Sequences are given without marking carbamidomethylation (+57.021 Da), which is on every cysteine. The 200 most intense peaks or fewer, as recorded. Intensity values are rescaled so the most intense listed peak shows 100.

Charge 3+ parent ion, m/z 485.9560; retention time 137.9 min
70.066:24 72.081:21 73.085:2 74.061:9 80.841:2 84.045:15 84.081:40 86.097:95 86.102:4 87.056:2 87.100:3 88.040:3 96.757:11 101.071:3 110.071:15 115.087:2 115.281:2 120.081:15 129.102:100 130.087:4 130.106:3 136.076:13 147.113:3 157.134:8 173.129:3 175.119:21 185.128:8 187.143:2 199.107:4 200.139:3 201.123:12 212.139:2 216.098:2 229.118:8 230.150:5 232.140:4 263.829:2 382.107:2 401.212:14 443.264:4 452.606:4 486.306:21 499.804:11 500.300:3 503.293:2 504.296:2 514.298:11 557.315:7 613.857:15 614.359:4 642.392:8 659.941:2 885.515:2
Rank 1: TKLDISGVKLPER
Confidence: 99%
Modifications: none
Calculated monoisotopic mass: 1454.8457 Da
Error: +0.3 ppm
Explained intensity: 58%
Backbone bonds with an ion: 8 of 12
Observed mass: 1454.846 Da
Order taken from the database: T1-K2, S6-V8, P11-E12
Peak annotations:
ion	m/z
immonium P	70.066
immonium V	72.081
immonium V iso1	73.085
a1	74.061
immonium E-H2O	84.045
immonium K-NH3	84.081
immonium L/I	86.097
immonium L/I iso1	87.100
immonium D	88.040
int(IS-CO)	173.129
y1	175.119
int(IS)	201.123
b2-H2O	212.139
int(LD)	229.118
b2	230.150
y3	401.212
y8++	443.264
y9++	499.804
y9++ iso1	500.300
y4	514.298
y10++	557.315
y11++	613.857
y11++ iso1	614.359
y5	642.392
y8	885.515

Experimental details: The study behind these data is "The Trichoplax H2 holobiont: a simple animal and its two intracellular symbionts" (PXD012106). In terms of species, the sample is from Trichoplax sp. H2. The sample: material: whole animals. The protease used was trypsin. Fragmentation: HCD; instrument: Q Exactive.